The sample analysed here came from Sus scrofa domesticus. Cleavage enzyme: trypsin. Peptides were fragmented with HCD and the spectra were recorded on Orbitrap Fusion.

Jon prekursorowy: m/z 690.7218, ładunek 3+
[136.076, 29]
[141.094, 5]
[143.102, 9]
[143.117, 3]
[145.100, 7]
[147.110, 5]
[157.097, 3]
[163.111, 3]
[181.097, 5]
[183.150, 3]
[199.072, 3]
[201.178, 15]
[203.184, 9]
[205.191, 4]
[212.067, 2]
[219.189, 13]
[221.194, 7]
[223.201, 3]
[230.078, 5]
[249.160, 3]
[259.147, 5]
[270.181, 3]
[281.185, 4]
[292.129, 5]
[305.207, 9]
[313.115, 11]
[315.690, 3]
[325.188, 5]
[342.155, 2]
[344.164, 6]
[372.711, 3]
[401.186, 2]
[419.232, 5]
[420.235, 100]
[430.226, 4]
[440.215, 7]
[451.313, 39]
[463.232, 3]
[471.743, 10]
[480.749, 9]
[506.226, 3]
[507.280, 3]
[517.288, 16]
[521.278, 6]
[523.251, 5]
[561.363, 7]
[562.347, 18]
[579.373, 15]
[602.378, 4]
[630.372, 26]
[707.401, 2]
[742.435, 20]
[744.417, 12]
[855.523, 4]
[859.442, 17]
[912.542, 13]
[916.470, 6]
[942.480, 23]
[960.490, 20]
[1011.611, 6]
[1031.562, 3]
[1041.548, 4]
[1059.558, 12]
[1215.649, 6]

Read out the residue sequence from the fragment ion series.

Precursor: m/z 690.7218; charge: 3+; neutral mass: 2069.144 Da.

y ladder from the C-terminus, baseline water + proton = 19.018:
y1 451.313: +432.295 = K(+304.21)
y2 579.373: +128.060 = Q
y3 742.435: +163.062 = Y
y4 855.523: +113.088 = L/I
y5 912.542: +57.019 = G
y6 1011.611: +99.069 = V
MH+ - last y ion: 1058.54 = residues left unassigned

b-ion series, N-terminus onward, starting at 1.007 (a proton):
b1 420.235: +419.228 = D with the terminal +304.21
b2 517.288: +97.053 = P
b3 630.372: +113.084 = L/I
b4 744.417: +114.045 = N
b5 859.442: +115.025 = D
b6 960.490: +101.048 = T
b7 1059.558: +99.068 = V
b ion 1215.649: +156.091 = a gap that fits R, or G + V (order open)

(itraq8)-DPLNDTVVGLYQK(itraq8) is the matched peptide, and its calculated mass is 2069.162 Da. The masses do not tell L from I, so that choice is not read from the ladders.

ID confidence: 99%
Fragment annotation: imm. Y = 136.08, internal VG = 157.10, internal ND = 230.08, internal VGL = 270.18, internal YQ = 292.13, internal PLN = 325.19, b1 = 420.24, internal PLND = 440.22, y1 = 451.31, b2 = 517.29, y2-18 = 561.36, y2-17 = 562.35, y2 = 579.37, a3 = 602.38, b3 = 630.37, y3 = 742.44, b4 = 744.42, y4 = 855.52, b5 = 859.44, y5 = 912.54, b6-18 = 942.48, b6 = 960.49, y6 = 1011.61, a7 = 1031.56, b7-18 = 1041.55, b7 = 1059.56, b9 = 1215.65